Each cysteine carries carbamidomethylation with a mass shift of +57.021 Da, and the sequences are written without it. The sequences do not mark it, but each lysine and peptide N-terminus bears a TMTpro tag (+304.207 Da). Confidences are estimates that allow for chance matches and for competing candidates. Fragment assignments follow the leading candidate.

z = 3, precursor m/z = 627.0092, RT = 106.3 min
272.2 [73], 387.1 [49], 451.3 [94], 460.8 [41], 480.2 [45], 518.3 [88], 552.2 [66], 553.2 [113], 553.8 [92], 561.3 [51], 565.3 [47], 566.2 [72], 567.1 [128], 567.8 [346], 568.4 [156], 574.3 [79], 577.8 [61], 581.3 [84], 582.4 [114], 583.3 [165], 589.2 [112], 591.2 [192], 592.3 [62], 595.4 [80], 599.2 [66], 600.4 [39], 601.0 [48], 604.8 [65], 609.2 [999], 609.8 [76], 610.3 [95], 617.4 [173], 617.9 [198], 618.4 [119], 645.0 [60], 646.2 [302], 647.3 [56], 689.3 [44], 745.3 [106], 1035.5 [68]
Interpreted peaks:
567.8 b7++
646.2 y6
617.4 b8++
589.2 y5
745.3 y7
553.8 y10++
518.3 b6++
272.2 y2
1035.5 b6
647.3 y6 13C
387.1 y3
480.2 y9++
689.3 b10++
Top hit: LLELFDVVGSDDPR [0.99]
Formula: C78[13C]7H136N18[15N]2O27
Calculated mass: 1878.0059 Da
Precursor mass error: -0.1 ppm
Source protein: Thioredoxin domain-containing protein EC-YbbN (KY5_5545, A0A291QGI2)
Protein positions: 300-313
Protein's organism: Streptomyces formicae

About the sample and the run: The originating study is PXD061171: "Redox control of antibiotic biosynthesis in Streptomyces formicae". The biological material was derived from Streptomyces formicae. Recorded for this sample: material: whole-cell biomass; medium: SFM agar; time: 5 days growth. Protease: trypsin. Recorded with CID fragmentation (instrument: Orbitrap Eclipse). The fragment scans are low resolution (about ±0.5 m/z).